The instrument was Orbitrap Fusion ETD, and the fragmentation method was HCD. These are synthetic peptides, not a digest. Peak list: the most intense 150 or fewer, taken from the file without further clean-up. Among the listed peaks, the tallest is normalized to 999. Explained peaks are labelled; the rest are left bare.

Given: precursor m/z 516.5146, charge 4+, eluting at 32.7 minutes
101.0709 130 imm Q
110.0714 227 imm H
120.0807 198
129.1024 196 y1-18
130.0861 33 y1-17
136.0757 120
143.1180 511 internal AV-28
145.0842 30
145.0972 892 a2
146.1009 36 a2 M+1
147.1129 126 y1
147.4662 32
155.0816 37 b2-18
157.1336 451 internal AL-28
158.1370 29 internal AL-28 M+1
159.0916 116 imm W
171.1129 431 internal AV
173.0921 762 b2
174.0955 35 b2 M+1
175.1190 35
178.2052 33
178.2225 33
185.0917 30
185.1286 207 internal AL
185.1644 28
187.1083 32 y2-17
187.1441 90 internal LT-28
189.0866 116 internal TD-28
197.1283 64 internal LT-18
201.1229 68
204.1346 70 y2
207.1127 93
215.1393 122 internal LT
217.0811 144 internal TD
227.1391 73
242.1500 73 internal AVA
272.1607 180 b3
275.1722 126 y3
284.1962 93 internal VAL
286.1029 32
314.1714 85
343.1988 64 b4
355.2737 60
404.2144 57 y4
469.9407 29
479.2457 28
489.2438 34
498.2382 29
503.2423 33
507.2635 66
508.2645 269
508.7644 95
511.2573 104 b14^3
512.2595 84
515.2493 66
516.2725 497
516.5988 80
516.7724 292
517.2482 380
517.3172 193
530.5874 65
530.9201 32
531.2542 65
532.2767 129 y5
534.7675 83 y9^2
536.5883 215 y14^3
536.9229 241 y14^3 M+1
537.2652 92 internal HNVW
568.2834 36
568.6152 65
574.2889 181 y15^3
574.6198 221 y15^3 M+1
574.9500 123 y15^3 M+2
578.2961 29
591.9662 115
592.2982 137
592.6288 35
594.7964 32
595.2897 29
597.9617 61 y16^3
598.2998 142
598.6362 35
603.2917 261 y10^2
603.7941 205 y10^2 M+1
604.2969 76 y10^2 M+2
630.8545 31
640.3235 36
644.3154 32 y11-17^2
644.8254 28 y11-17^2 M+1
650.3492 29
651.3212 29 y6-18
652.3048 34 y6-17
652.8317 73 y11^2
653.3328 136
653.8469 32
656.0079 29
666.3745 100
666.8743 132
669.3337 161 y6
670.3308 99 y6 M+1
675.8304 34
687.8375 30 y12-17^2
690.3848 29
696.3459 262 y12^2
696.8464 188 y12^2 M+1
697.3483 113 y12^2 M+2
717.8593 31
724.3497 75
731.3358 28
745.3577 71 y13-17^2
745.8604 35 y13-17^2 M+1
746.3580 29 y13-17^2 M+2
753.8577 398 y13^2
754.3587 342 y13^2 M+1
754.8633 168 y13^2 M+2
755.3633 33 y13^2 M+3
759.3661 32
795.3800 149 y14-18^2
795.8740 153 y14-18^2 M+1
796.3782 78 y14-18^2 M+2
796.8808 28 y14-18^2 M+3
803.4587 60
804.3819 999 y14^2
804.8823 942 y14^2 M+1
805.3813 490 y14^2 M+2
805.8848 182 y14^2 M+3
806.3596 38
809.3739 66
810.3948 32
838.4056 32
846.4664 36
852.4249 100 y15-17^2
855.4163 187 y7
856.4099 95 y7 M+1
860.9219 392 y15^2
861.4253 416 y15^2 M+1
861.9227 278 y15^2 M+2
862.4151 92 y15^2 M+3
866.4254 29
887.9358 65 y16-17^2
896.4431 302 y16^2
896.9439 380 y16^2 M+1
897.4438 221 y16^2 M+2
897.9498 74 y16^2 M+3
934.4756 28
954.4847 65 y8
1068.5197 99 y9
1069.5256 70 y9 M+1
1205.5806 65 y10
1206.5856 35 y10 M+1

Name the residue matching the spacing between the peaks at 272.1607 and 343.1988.
Gap: 71.0381 | Match: alanine (A) | Residue mass: 71.0371

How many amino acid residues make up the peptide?
19 amino acid residues.

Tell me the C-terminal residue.
K, lysine.

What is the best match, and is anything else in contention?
{"TAVALTDSVHNVWHQEAGK": "high"}

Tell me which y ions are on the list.
y1, y2, y3, y4, y5, y6, y7, y8, y9, y10, y11, y12, y13, y14, y15 and y16.